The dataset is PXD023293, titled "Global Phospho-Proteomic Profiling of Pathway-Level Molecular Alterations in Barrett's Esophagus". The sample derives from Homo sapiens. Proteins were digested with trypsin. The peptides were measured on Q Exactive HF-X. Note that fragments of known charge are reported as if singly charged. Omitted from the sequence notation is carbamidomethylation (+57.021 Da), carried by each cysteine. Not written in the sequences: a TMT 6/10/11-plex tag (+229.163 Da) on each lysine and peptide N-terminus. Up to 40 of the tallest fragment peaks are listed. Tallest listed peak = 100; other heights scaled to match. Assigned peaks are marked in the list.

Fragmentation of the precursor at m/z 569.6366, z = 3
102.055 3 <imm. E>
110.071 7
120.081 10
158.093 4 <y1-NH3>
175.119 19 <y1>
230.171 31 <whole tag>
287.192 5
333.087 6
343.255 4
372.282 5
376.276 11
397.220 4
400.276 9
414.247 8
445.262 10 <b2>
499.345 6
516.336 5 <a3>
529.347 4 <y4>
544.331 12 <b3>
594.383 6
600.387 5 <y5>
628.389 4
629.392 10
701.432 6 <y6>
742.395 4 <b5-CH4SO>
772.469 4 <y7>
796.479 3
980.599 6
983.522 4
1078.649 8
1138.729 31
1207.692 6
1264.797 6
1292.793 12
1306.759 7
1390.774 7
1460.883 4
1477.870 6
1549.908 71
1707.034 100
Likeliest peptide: SQVM[+15.9949]DEATALQLR
Estimated probability: 90%
Elemental formula: C68[13C]4H124N19[15N]O25S
Matched intensity: 22%
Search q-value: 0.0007